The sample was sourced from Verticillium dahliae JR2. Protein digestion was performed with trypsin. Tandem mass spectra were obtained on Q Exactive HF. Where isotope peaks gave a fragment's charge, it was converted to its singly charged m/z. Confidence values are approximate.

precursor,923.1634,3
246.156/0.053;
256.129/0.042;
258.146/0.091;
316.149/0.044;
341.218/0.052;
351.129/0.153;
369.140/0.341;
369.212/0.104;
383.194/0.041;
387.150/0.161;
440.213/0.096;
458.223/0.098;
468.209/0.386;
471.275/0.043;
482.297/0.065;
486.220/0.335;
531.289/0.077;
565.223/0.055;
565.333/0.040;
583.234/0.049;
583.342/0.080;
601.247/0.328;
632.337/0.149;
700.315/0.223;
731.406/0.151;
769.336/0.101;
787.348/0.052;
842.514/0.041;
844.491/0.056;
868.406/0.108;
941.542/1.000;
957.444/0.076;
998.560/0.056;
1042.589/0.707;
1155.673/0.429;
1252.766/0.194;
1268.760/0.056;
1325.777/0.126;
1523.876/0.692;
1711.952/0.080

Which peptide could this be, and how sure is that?
[Gln->pyro-Glu]-QSSTVDVSVAVSTPTGLITPIVTGVEAR - very high

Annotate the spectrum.
246.156	y2
256.129	internal-PTG
258.146	internal-SVA
316.149	internal-TVD
369.140	b4-H2O
369.212	internal-PTGL
387.150	b4
458.223	a5
468.209	b5-H2O
471.275	y9++
482.297	internal-PTGLI
486.220	b5
531.289	y5
583.234	b6-H2O
583.342	internal-PTGLIT
601.247	b6
632.337	y6
700.315	b7
731.406	y7
769.336	b8-H2O
787.348	b8
844.491	y8
868.406	b9-H2O
941.542	y9
957.444	b10
1042.589	y10
1155.673	y11
1268.760	y12
1325.777	y13
1523.876	y15
1711.952	y17

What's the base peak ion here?
The peak at m/z 941.542 is assigned to y9, which represents the last 9 residues (PIVTGVEAR), charge 1+.

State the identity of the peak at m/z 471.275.
At m/z 471.275: y9++, corresponding to the last 9 residues (PIVTGVEAR), charge 2+.

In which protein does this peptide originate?
Acetyltransferase component of pyruvate dehydrogenase complex (BJF96_g5500, A0A366Q4P0), residues 312 to 339.

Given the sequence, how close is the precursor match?
The calculated m/z comes out at 923.1623, for an error of +1.2 ppm.